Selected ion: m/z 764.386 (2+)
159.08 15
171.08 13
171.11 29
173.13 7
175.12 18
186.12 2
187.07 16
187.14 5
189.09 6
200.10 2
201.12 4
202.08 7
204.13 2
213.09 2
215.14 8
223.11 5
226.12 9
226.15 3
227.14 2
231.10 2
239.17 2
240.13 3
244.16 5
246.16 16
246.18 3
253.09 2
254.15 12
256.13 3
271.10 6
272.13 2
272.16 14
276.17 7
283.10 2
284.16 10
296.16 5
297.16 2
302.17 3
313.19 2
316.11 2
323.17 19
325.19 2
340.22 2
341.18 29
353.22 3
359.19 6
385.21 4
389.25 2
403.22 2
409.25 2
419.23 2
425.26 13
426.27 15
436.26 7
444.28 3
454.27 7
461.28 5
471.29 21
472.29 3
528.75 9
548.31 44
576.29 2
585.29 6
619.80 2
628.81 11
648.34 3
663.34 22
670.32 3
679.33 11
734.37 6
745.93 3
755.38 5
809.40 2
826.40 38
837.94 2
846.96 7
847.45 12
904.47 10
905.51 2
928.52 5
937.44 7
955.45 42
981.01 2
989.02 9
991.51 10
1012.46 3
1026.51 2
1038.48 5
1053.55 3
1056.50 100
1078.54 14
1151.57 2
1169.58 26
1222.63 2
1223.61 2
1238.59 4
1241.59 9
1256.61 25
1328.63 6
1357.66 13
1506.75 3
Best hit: GLTSLTEYDSGKTR
Reliability: almost certain
Calculated mass: 1526.7577 Da; Bonds covered: 11 of 13; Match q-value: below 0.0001; From protein: NADH:ubiquinone oxidoreductase 41 kD complex I subunit (nuoE, Q5LPR9); Protein positions: 191-204; Neutral mass: 1526.757 Da
Annotation:
mz,ion
175.12,y1 +R
276.17,y2 +T
461.28,y4 +GK
548.31,y5 +S
663.34,y6 +D
826.40,y7 +Y
955.45,y8 +E
1056.50,y9 +T
528.75,y9++
1169.58,y10 +L
585.29,y10++
1256.61,y11 +S
628.81,y11++
1357.66,y12 +T
679.33,y12++
171.11,b2 +GL
272.16,b3 +T
359.19,b4 +S
937.44,y8-H2O
1038.48,y9-H2O
1151.57,y10-H2O
576.29,y10-H2O++
1238.59,y11-H2O
619.80,y11-H2O++
670.32,y12-H2O++
254.15,b3-H2O
341.18,b4-H2O
454.27,b5-H2O
244.16,a3
755.38,p-H2O++
171.08,int TS-H2O
173.13,int SL-CO
186.12,int GK
187.14,int LT-CO
189.09,int TS
201.12,int SL
213.09,int TE-H2O
215.14,int LT
231.10,int TE
284.16,int LTS-H2O
302.17,int LTS
403.22,int TSLT

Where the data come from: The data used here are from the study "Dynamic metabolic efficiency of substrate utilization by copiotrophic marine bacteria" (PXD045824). Species listed for the study: Alteromonas macleodii and Ruegeria pomeroyi DSS-3. Sample details: strain: DSS-3; material: cells; medium: acetate. Proteins were subjected to digestion with trypsin. Mass spectrometer used: Orbitrap Fusion.